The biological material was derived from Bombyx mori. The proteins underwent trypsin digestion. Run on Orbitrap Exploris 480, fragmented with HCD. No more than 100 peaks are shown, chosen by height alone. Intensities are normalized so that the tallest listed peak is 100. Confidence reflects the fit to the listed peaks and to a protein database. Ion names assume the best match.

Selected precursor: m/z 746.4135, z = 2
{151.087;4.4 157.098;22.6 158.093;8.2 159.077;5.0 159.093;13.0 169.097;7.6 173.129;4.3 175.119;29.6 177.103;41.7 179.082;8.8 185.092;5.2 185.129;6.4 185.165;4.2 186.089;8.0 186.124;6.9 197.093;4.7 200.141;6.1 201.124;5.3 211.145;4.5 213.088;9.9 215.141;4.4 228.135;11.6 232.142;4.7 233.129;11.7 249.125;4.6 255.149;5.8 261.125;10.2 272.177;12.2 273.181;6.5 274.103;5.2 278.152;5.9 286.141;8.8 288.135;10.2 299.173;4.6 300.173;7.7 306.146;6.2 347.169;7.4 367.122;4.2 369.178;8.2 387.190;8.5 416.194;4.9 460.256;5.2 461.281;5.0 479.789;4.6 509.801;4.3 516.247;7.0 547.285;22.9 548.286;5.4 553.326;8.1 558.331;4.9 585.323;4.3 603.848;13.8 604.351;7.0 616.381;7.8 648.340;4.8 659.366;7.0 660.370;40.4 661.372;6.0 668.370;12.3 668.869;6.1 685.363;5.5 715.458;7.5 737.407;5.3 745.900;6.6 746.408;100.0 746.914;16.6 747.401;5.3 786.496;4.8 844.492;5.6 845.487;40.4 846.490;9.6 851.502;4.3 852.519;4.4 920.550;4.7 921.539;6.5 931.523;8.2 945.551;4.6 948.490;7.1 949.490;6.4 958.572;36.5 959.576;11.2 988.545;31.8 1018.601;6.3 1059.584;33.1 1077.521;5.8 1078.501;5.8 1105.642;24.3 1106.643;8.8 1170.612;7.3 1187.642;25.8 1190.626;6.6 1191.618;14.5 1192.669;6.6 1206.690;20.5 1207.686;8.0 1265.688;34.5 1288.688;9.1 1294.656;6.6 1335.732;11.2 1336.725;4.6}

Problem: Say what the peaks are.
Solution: 175.119 y1 +R, 347.169 y3 +GD, 460.256 y4 +L, 547.285 y5 +S, 660.370 y6 +L, 845.487 y7 +K[Carbamidomethyl], 958.572 y8 +L, 479.789 y8^2, 1105.642 y9 +F, 553.326 y9^2, 1206.690 y10 +T, 603.848 y10^2, 1335.732 y11 +E, 668.370 y11^2, 157.098 b2 +GV, 286.141 b3 +E, 387.190 b4 +T, 945.551 b8, 158.093 y1-17, 369.178 b4-18, 516.247 b5-18, 737.407 precursor-18^2, 548.286 y5 13C, 604.351 y10^2 13C, 661.372 y6 13C, 668.869 y11^2 13C, 846.490 y7 13C, 959.576 y8 13C, 1106.643 y9 13C, 1207.686 y10 13C, 1336.725 y11 13C

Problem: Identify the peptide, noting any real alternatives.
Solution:
1. GVETFLK[Carbamidomethyl]LSLGDR | 90%

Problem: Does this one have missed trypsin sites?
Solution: No.

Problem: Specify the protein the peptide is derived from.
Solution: Apolipophorins (A0A8R2AHC4), residues 2026 to 2038 (not unique: other genes encoding it, 2).

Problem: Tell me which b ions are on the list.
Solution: b2, b3, b4 and b8.